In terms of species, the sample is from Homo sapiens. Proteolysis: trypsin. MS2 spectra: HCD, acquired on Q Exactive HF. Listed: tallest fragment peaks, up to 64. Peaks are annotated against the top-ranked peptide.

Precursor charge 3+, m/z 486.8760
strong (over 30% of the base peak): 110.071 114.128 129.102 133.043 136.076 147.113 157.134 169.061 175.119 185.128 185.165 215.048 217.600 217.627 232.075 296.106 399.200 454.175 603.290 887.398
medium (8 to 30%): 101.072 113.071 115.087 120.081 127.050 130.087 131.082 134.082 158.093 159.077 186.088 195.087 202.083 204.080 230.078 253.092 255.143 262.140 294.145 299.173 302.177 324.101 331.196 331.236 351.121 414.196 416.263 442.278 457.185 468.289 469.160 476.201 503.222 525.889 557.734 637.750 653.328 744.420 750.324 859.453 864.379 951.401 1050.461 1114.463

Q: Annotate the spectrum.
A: 157.134 [a2], 133.043 [immonium C(cam)], 136.076 [immonium Y], 147.113 [y1], 110.071 [immonium H], 185.128 [b2], 129.102 [y1-H2O], 887.398 [y8-CH4SO], 399.200 [y3], 603.290 [y5], 951.401 [y8], 262.140 [y2], 130.087 [y1-NH3], 1050.461 [y9-CH4SO], 557.734 [y9^2], 120.081 [immonium F], 1114.463 [y9], 637.750 [y10^2], 750.324 [y6], 476.201 [y8^2], 457.185 [internal GFHD]

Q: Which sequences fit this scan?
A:
#1 IAC(cam)YSNM(ox)GFHDK, probability 0.99

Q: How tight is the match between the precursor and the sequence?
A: m/z calculated: 486.8762. Resulting error: -0.4 ppm.

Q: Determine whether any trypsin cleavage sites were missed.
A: The peptide contains none.